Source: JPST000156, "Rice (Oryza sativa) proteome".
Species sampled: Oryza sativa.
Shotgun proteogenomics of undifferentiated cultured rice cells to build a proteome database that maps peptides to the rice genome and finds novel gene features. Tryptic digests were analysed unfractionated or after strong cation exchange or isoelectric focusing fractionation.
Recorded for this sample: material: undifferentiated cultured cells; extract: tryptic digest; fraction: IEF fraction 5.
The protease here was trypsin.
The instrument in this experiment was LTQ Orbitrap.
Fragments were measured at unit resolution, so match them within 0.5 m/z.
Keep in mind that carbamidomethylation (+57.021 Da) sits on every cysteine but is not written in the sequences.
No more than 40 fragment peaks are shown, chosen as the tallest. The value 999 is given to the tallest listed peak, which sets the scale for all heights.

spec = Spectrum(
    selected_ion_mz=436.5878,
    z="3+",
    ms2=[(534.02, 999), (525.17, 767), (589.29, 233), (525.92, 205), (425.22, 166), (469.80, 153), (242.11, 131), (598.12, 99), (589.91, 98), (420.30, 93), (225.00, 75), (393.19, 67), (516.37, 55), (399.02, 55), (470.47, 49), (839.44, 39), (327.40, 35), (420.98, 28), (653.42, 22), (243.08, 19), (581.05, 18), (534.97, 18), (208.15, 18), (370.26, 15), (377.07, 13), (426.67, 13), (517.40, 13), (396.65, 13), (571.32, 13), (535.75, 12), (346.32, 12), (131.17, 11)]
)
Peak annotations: y6 516.37; y7 +H 653.42; y7^2 327.40; y9 +SV 839.44; y9^2 420.30; y10^2 +V 469.80; y11^2 +Q 534.02; y12^2 +Q 598.12; y12^3 399.02; b2 +LQ 242.11; b3 +Q 370.26; b8^2 425.22; y11-18^2 or y11-17^2 525.17; y12-17^2 or y12-18^2 589.29; y6+i 517.40
Best candidate: LQQVSVHGLAAGK - firm, 99%
PTMs: none; Share of listed intensity explained: 81%; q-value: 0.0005; Protein match: Peroxiredoxin-2C (PRXIIC, Q9FR35); Position in protein: 24-36; Precursor neutral mass: 1306.742 Da; Order not fixed by the main ion series: S5-V6, L9-K13